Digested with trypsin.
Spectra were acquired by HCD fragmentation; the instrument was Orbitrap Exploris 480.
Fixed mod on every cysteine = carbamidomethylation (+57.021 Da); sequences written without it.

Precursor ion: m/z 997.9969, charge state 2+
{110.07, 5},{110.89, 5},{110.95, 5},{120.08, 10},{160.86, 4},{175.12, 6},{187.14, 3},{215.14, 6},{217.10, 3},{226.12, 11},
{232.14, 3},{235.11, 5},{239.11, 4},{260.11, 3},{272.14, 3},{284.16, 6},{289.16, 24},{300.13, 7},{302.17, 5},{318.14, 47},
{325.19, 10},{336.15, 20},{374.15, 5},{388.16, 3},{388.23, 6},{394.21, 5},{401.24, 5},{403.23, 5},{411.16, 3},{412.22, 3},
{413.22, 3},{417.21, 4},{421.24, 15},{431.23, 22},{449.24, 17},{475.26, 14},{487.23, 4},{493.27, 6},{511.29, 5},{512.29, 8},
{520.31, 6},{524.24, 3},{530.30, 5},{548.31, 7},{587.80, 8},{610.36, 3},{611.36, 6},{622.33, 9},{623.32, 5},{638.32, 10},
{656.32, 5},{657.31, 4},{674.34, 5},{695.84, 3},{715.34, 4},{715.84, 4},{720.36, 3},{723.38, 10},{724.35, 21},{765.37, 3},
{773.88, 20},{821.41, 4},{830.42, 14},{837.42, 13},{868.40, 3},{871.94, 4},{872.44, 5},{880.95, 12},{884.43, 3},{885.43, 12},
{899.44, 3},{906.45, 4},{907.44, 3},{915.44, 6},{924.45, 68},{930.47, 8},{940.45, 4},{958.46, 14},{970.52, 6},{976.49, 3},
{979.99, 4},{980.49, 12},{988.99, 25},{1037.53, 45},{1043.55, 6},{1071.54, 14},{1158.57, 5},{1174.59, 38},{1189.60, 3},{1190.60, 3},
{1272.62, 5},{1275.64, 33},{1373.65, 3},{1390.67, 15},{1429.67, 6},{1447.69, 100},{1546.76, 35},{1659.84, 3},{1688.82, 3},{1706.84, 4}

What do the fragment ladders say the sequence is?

Precursor: m/z 997.9969; charge: 2+; neutral mass: 1993.979 Da.

With water plus a proton (19.018) as the starting point, the y ladder from the C-terminus reads:
y1 175.12: +156.10 = R
y2 232.14: +57.02 = G
y3 289.16: +57.02 = G
y4 388.23: +99.07 = V
y5 475.26: +87.03 = S
y6 622.33: +147.07 = F
y7 723.38: +101.05 = T
y8 837.42: +114.04 = N
y9 924.45: +87.03 = S
y10 1037.53: +113.08 = L/I
y11 1174.59: +137.06 = H
y12 1275.64: +101.05 = T
y13 1390.67: +115.03 = D
y14 1447.69: +57.02 = G
y15 1546.76: +99.07 = V
y16 1659.84: +113.08 = L/I
End of the y ladder to MH+: 335.15 = an unread stretch

The b series goes from the N-terminus, and its starting value is a proton (1.007):
b2 235.11: +234.10 = a gap (could be A + Y, or F + S, or H + P, in either order)
b3 336.15: +101.04 = T
b4 449.24: +113.09 = L/I
b5 548.31: +99.07 = V
b7 720.36: +172.05 = a gap (could be D + G, in either order)
b9 958.46: +238.10 = a gap (could be H + T, in either order)
b10 1071.54: +113.08 = L/I
b11 1158.57: +87.03 = S
b12 1272.62: +114.05 = N
b? 1706.84: +434.22 = an unread stretch
Difference between MH+ less water and the last b ion: 270.14 = a gap (could be N + R, in either order)

Putting the steps together: <gap 234.10>TLVGDTHLSNTFSVGGR. This is not a full sequence. Read L as L or I.

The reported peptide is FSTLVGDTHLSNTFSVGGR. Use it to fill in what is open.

234.10: FS, 234.100 by calculation
The whole peptide comes to 1993.986 Da, against 1993.979 measured.

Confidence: firm, 99%
Interpreted peaks: 175.12 y_1 | 232.14 y_2 | 289.16 y_3 | 388.23 y_4 | 475.26 y_5 | 622.33 y_6 | 723.38 y_7 | 837.42 y_8 | 924.45 y_9 | 1037.53 y_10 | 1174.59 y_11 | 587.80 y_11^2 | 1275.64 y_12 | 638.32 y_12^2 | 1390.67 y_13 | 695.84 y_13^2 | 1447.69 y_14 | 724.35 y_14^2 | 1546.76 y_15 | 773.88 y_15^2 | 1659.84 y_16 | 830.42 y_16^2 | 880.95 y_17^2 | 235.11 b_2 | 336.15 b_3 | 449.24 b_4 | 548.31 b_5 | 720.36 b_7 | 958.46 b_9 | 1071.54 b_10 | 1158.57 b_11 | 1272.62 b_12 | 1706.84 b_16 | 272.14 y_3-NH3 | 906.45 y_9-H2O | 1429.67 y_14-H2O | 715.34 y_14-H2O^2 | 715.84 y_14-NH3^2 | 765.37 y_15-NH3^2 | 871.94 y_17-H2O^2 | 217.10 b_2-H2O | 318.14 b_3-H2O | 431.23 b_4-H2O | 530.30 b_5-H2O | 940.45 b_9-H2O | 1688.82 b_16-H2O | 421.24 a_4 | 520.31 a_5 | 930.47 a_9 | 1043.55 a_10 | 988.99 prec-H2O^2 | 187.14 internal TL-CO | 215.14 internal TL | 239.11 internal TH | 284.16 internal STL-H2O | 302.17 internal STL | 401.24 internal STLV | 411.16 internal GDTH | 110.07 imm. H | 120.08 imm. F | 872.44 y_17-H2O^2 isotope